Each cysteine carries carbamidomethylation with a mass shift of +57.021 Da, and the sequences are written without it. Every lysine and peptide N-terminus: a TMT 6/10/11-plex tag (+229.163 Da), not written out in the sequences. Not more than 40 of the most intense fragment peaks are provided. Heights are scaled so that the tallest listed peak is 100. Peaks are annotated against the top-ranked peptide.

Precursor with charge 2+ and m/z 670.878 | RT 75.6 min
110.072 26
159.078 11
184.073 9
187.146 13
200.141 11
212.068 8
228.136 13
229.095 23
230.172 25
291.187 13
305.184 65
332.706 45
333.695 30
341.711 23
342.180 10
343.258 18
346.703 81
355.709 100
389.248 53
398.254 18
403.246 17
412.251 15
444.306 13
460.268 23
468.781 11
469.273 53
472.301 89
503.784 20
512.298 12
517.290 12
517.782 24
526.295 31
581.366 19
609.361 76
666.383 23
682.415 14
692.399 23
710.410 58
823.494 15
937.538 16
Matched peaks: 343.258 b1+ +L, 472.301 b2+ +E, 609.361 b3+ +H, 710.410 b4+ +T, 823.494 b5+ +I, 412.251 b5++, 937.538 b6+ +N, 469.273 b6++, 526.295 b7++ +N, 159.078 y2-H2O+, 692.399 b4-H2O+, 403.246 b5-H2O++, 460.268 b6-H2O++, 517.290 b7-H2O++, 517.782 b7-NH3++, 444.306 a2+, 581.366 a3+, 682.415 a4+, 200.141 int IN-CO, 228.136 int IN, 229.095 int NN, 342.180 int INN, 110.072 imm(H), 230.172 whole tag
Candidates:
1) LEHTINNLGT | 99%
Modified residues: only the fixed ones; Chemical formula: C55[13C]4H98N15[15N]O19; Monoisotopic mass: 1339.7299 Da; Explained intensity: 55%; Bond coverage: 7 of 9; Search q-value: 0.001; From protein: Flagellin (Dhaf_4189, B8FTV4); Protein positions: 323-332; Species: Desulfitobacterium hafniense; Cleavage: one end was not made by the enzyme; Residues the ladder does not order: L8-T10

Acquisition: The sample was prepared from Desulfitobacterium hafniense DCB-2. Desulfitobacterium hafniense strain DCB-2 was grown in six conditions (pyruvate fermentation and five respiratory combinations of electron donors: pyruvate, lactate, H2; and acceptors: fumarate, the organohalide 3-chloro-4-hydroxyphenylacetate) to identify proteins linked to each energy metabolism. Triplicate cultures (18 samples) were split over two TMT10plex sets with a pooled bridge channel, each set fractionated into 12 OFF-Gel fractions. The sample: strain: DCB-2; material: cells; extract: OFF-Gel peptide fraction; fraction: 04. The sample was digested using trypsin. Fragment spectra were generated by HCD and measured on Orbitrap Fusion Lumos.